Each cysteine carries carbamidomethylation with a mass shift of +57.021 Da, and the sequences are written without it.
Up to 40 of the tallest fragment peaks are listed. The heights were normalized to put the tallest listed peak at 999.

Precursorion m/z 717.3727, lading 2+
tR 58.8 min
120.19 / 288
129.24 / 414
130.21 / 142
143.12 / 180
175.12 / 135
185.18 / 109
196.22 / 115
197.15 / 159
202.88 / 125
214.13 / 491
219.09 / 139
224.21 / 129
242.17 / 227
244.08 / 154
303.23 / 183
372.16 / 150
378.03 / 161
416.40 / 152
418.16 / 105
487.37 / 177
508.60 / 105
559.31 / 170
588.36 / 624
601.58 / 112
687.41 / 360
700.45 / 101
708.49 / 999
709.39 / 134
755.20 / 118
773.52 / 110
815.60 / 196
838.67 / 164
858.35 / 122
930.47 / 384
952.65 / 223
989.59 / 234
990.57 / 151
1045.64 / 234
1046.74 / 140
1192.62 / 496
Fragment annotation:
mz,ion
175.12,y1+
303.23,y2+
416.40,y3+
487.37,y4+
588.36,y5+
687.41,y6+
815.60,y7+
930.47,y8+
1045.64,y9+
1192.62,y10+
242.17,b2+
224.21,b2-H2O+
372.16,b3-NH3+
214.13,a2+
708.49,precursor-H2O++
120.19,immonium F
1046.74,y9+ iso1
Likeliest peptide: QIFDDQVTALQR, 99%
Modifications: none; Molecular formula: C62H100N18O21; Precursor error: -0.1 ppm; Bond coverage: 10 of 11; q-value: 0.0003; Source protein: Sulfate adenylyltransferase subunit 1 (cysN, A9W4X1); Protein positions: 50-61; Species: Methylorubrum extorquens; Neutral mass: 1432.731 Da; Stretches of unproven order: Q1-I2

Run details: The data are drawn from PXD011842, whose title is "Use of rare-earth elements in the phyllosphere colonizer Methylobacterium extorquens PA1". The sample was sourced from Methylorubrum extorquens PA1. Sample details: strain: PA1; material: bacterial cells. The proteins were cleaved with trypsin. Peptides were fragmented with HCD and the spectra were recorded on Orbitrap Fusion. Fragments were measured at unit resolution, so match them within 0.5 m/z.